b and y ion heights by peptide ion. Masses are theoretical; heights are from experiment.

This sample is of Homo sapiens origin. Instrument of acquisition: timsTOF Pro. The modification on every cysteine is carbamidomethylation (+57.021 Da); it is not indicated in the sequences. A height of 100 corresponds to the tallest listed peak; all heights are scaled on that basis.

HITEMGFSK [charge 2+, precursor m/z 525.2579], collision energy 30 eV
<pre>
• m/z 352.198 (I=86) = b3+
• m/z 381.213 (I=67) = y3+
• m/z 438.235 (I=89) = y4+
• m/z 481.241 (I=50) = b4+
• m/z 569.275 (I=34) = y5+
• m/z 669.302 (I=68) = b6+
• m/z 799.365 (I=100) = y7+
• m/z 816.371 (I=32) = b7+
</pre>

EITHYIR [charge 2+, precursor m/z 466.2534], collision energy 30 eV
<pre>
• m/z 243.134 (I=34) = b2+
• m/z 288.203 (I=53) = y2+
• m/z 451.266 (I=54) = y3+
• m/z 588.325 (I=100) = y4+
• m/z 644.304 (I=27) = b5+
• m/z 689.373 (I=49) = y5+
• m/z 757.388 (I=15) = b6+
• m/z 802.457 (I=26) = y6+
</pre>

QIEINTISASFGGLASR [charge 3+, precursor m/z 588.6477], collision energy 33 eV
<pre>
• m/z 333.188 (I=22) = y3+
• m/z 371.193 (I=25) = b3+
• m/z 446.272 (I=19) = y4+
• m/z 484.277 (I=17) = b4+
• m/z 503.294 (I=45) = y5+
• m/z 560.315 (I=100) = y6+
• m/z 598.320 (I=39) = b5+
• m/z 699.367 (I=23) = b6+
• m/z 707.383 (I=52) = y7+
• m/z 794.416 (I=63) = y8+
• m/z 812.451 (I=24) = b7+
• m/z 865.453 (I=38) = y9+
• m/z 952.485 (I=11) = y10+
• m/z 1166.616 (I=12) = y12+
</pre>

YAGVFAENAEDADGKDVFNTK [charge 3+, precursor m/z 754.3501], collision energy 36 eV
<pre>
• m/z 292.129 (I=74) = b3+
• m/z 362.203 (I=67) = y3+
• m/z 509.272 (I=71) = y4+
• m/z 538.266 (I=45) = b5+
• m/z 605.291 (I=17) = y11++
• m/z 669.812 (I=91) = y12++
• m/z 705.331 (I=51) = y13++
• m/z 723.367 (I=65) = y6+
• m/z 762.352 (I=85) = y14++
• m/z 826.874 (I=63) = y15++
• m/z 827.355 (I=59) = b16++
• m/z 862.392 (I=100) = y16++
• m/z 908.484 (I=44) = y8+
• m/z 923.426 (I=53) = b9+
• m/z 935.926 (I=77) = y17++
• m/z 985.461 (I=39) = y18++
• m/z 1013.971 (I=14) = y19++
• m/z 1049.490 (I=67) = y20++
• m/z 1052.468 (I=60) = b10+
• m/z 1094.548 (I=55) = y10+
• m/z 1209.575 (I=37) = y11+
• m/z 1523.697 (I=71) = y14+
</pre>

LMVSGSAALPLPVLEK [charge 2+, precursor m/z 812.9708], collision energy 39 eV
<pre>
• m/z 245.132 (I=73) = b2+
• m/z 344.200 (I=90) = b3+
• m/z 389.239 (I=82) = y3+
• m/z 488.254 (I=86) = b5+
• m/z 575.286 (I=64) = b6+
• m/z 585.361 (I=59) = y5+
• m/z 698.445 (I=46) = y6+
• m/z 717.360 (I=39) = b8+
• m/z 795.497 (I=100) = y7+
• m/z 830.444 (I=37) = b9+
• m/z 908.582 (I=55) = y8+
• m/z 979.619 (I=72) = y9+
• m/z 1050.656 (I=65) = y10+
• m/z 1137.688 (I=62) = y11+
• m/z 1194.709 (I=29) = y12+
• m/z 1281.741 (I=44) = y13+
</pre>

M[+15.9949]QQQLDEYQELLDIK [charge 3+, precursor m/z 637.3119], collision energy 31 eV
<pre>
• m/z 260.197 (I=100) = y2+
• m/z 276.101 (I=62) = b2+
• m/z 404.160 (I=57) = b3+
• m/z 488.308 (I=47) = y4+
• m/z 511.282 (I=43) = y8++
• m/z 532.218 (I=33) = b4+
• m/z 601.392 (I=47) = y5+
• m/z 645.302 (I=32) = b5+
• m/z 730.435 (I=49) = y6+
• m/z 760.329 (I=22) = b6+
• m/z 858.493 (I=46) = y7+
• m/z 889.372 (I=51) = b7+
• m/z 1021.556 (I=50) = y8+
</pre>

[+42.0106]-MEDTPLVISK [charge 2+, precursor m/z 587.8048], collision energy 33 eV
<pre>
• m/z 347.229 (I=60) = y3+
• m/z 519.176 (I=32) = b4+
• m/z 559.381 (I=49) = y5+
• m/z 656.434 (I=60) = y6+
• m/z 757.482 (I=38) = y7+
• m/z 872.509 (I=46) = y8+
• m/z 1001.551 (I=100) = y9+
</pre>

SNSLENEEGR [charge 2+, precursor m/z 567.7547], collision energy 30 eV
<pre>
• m/z 531.241 (I=49) = b5+
• m/z 604.269 (I=93) = y5+
• m/z 733.311 (I=100) = y6+
• m/z 846.395 (I=92) = y7+
• m/z 933.427 (I=100) = y8+
</pre>

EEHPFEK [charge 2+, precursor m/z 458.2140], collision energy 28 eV
<pre>
• m/z 396.151 (I=100) = b3+
• m/z 423.224 (I=24) = y3+
• m/z 493.204 (I=100) = b4+
• m/z 520.277 (I=81) = y4+
• m/z 657.336 (I=52) = y5+
</pre>

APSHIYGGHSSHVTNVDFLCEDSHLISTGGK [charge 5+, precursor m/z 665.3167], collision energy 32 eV
<pre>
• m/z 362.203 (I=60) = y4+
• m/z 393.188 (I=100) = b4+
• m/z 406.735 (I=39) = y8++
• m/z 449.235 (I=87) = y5+
• m/z 562.320 (I=81) = y6+
• m/z 652.301 (I=80) = y12++
• m/z 669.336 (I=66) = b6+
• m/z 675.404 (I=34) = y7+
• m/z 708.843 (I=56) = y13++
• m/z 716.342 (I=54) = b14++
• m/z 773.363 (I=72) = b15++
• m/z 782.377 (I=52) = y14++
• m/z 812.462 (I=30) = y8+
• m/z 839.891 (I=61) = y15++
• m/z 880.411 (I=41) = b17++
• m/z 920.437 (I=39) = b9+
• m/z 946.446 (I=21) = y17++
• m/z 1014.521 (I=19) = y10+
• m/z 1270.595 (I=16) = y23++
• m/z 1303.595 (I=47) = y12+
</pre>

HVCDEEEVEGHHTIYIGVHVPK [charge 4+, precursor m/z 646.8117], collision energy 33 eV
<pre>
• m/z 512.192 (I=82) = b4+
• m/z 636.383 (I=88) = y6+
• m/z 641.235 (I=100) = b5+
• m/z 729.789 (I=47) = b12++
• m/z 749.467 (I=62) = y7+
• m/z 770.277 (I=84) = b6+
• m/z 793.926 (I=97) = y14++
• m/z 836.855 (I=49) = b14++
• m/z 899.320 (I=45) = b7+
• m/z 912.530 (I=100) = y8+
• m/z 1003.439 (I=67) = b17++
• m/z 1094.537 (I=42) = y19++
</pre>